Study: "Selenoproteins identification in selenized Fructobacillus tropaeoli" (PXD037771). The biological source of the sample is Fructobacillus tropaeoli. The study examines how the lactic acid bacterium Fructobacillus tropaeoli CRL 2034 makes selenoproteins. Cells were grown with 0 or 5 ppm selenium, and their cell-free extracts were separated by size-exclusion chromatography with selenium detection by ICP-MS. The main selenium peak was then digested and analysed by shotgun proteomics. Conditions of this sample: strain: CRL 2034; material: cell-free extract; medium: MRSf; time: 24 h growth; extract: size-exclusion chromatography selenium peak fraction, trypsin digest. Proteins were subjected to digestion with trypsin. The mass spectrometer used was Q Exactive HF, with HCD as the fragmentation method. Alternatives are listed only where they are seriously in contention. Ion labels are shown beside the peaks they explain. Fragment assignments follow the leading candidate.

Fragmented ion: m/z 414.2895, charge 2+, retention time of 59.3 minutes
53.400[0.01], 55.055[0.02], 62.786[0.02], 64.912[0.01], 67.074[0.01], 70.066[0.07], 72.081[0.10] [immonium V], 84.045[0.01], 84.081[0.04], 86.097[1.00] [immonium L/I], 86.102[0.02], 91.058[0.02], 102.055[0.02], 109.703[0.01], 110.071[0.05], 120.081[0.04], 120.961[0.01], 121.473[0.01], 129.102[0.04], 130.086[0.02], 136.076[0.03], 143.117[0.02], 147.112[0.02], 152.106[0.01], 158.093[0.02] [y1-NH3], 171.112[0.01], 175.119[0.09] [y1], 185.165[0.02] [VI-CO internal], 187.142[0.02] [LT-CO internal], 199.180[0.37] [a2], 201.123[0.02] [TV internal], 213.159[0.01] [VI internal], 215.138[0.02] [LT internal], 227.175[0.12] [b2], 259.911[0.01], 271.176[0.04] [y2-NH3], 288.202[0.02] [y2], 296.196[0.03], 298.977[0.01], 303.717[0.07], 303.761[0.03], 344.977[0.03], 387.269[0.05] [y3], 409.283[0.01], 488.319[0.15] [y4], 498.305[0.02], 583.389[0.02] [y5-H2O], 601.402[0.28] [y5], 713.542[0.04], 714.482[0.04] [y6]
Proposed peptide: LLLTVIR [high, 99%]
Formula: C39H74N10O9
Monoisotopic mass: 826.5640 Da
Source protein: Permease component (PhnE) (R53137_KAKDMLNK_00800, A0ABN9YRL4)
Taxon: Fructobacillus tropaeoli